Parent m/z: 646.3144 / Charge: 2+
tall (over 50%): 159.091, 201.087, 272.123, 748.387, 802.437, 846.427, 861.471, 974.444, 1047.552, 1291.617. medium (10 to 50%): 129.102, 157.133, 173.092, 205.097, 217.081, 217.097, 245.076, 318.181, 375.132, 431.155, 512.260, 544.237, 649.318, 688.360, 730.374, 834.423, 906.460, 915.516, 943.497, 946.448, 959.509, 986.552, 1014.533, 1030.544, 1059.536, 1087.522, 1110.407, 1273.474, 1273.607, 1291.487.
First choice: DEWIVHGHLW
Confidence: 99%
Calculated mass: 1290.6146 Da; Error: -0.2 ppm; Bond coverage: 7 of 9; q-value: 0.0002; From protein: Gamma-tubulin complex component 5 (TUBGCP5, Q96RT8); Residues: 477-486; Neutral mass: 1290.614 Da
Fragment annotation: [(159.091, "imm W"), (205.097, "y(1)+"), (217.081, "a(2)+"), (245.076, "b(2)+"), (318.181, "y(2)+"), (431.155, "b(3)+"), (512.260, "y(4)+"), (544.237, "b(4)+"), (649.318, "y(5)+"), (748.387, "y(6)+"), (861.471, "y(7)+"), (946.448, "a(8)+"), (974.444, "b(8)+"), (1047.552, "y(8)+"), (1059.536, "a(9)+"), (1087.522, "b(9)+"), (1291.617, "p+")]

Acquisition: Sample source (organism): Homo sapiens. The sample: strain: C8166; material: T cell line cells; treatment: uninfected; extract: HLA class I-bound peptides (W6/32 immunoprecipitation). Protease digestion: not performed. Spectra from Orbitrap Fusion Lumos.